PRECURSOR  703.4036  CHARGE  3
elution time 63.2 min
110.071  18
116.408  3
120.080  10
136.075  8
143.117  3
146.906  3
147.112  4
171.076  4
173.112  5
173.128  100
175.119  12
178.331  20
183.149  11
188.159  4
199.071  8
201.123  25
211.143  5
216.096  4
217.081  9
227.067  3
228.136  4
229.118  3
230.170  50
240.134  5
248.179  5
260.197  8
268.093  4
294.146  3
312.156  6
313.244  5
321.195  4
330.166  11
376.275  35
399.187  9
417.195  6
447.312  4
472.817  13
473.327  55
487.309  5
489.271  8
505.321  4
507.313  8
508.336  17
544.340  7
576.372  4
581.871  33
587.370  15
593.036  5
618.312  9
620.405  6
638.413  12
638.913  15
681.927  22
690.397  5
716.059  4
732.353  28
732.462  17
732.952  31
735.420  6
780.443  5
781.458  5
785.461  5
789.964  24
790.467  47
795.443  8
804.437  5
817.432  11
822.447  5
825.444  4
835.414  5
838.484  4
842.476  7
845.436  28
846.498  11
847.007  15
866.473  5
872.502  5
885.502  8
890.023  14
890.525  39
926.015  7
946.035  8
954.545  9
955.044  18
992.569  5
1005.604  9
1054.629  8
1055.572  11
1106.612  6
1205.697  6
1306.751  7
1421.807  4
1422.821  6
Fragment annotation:
y1	376.28
y2	473.33
y3	587.37
y4^2+	472.82
y5^2+	508.34
y6^2+	581.87
y7^2+	638.41
y8^2+	681.93
y10^2+	789.96
y12^2+	890.02
y13^2+	954.55
b2	201.12
b3	330.17
b4	417.20
y10-17^2+	781.46
y13-17^2+	946.04
b3-18	312.16
b4-18	399.19
a2	173.13
internal ES-18	199.07
internal ES	217.08
internal LD	229.12
internal FAK[TMT6plex]	576.37
immonium F	120.08
whole tag	230.17
y7^2+ isotope	638.91
y13^2+ isotope	955.04
Candidate: SLESLDTSLFAK[TMT6plex]NPK[TMT6plex]
Probability correct: 99%
Modifications: a TMT 6/10/11-plex tag on K12 and a TMT 6/10/11-plex tag on K15
Molecular formula: C89[13C]8H160N20[15N]2O29
Calculated mass: 2107.1931 Da
Precursor mass error: -1.9 ppm
Matched intensity: 48%
Cleavages seen: 12 of 14
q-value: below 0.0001
Protein match: Splicing factor 3A subunit 3 (SF3A3, Q12874)
Neutral mass: 2107.189 Da
Order not shown by the fragments: S1-L2, D6-T7

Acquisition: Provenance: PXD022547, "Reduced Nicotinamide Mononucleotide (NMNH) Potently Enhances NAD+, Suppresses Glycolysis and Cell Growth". The sample was taken from Homo sapiens. Conditions of this sample: material: cultured cells. Proteins were subjected to digestion with trypsin. Spectra were acquired by HCD fragmentation; the instrument was Orbitrap Fusion Lumos.